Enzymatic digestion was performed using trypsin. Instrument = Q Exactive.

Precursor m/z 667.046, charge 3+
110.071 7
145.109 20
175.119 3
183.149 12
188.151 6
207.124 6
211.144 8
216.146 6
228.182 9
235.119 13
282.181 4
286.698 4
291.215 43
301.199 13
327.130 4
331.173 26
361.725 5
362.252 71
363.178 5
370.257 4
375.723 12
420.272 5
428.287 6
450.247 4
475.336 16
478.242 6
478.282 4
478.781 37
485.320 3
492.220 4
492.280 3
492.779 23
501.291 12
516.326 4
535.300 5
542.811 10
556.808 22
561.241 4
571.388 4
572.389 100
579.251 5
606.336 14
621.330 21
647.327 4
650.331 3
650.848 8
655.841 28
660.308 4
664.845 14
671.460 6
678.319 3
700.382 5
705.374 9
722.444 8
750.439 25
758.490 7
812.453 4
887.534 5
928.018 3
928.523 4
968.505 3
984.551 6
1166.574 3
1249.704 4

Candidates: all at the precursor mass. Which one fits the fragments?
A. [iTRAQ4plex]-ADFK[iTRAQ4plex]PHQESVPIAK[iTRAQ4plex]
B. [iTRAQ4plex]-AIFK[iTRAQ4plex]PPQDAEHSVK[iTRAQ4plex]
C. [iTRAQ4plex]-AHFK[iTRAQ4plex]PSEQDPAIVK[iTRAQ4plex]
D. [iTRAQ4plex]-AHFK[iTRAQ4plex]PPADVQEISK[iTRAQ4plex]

A

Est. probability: 0.99
What each peak is:
  110.07 immonium H
  145.11 intact tag
  183.15 internal-PI-CO
  188.15 a1
  207.12 internal-PH-CO
  211.14 internal-PI
  216.15 b1
  235.12 internal-PH
  282.18 internal-PIA
  286.70 y4++
  291.22 y1
  331.17 b2
  362.25 y2
  363.18 internal-PHQ
  370.26 internal-K[iTRAQ4plex]P
  375.72 b4++
  420.27 internal-FK[iTRAQ4plex]
  450.25 a3
  475.34 y3
  478.24 b3
  492.22 internal-PHQE
  492.78 b6++
  535.30 internal-DFK[iTRAQ4plex]
  556.81 b7++
  572.39 y4
  579.25 internal-PHQES
  621.33 b8++
  655.84 b9-H2O++
  664.85 b9++
  671.46 y5
  678.32 internal-PHQESV
  705.37 b10-H2O++
  722.44 a4
  750.44 b4
  758.49 y6
  887.53 y7
  984.55 b6
  1249.70 y10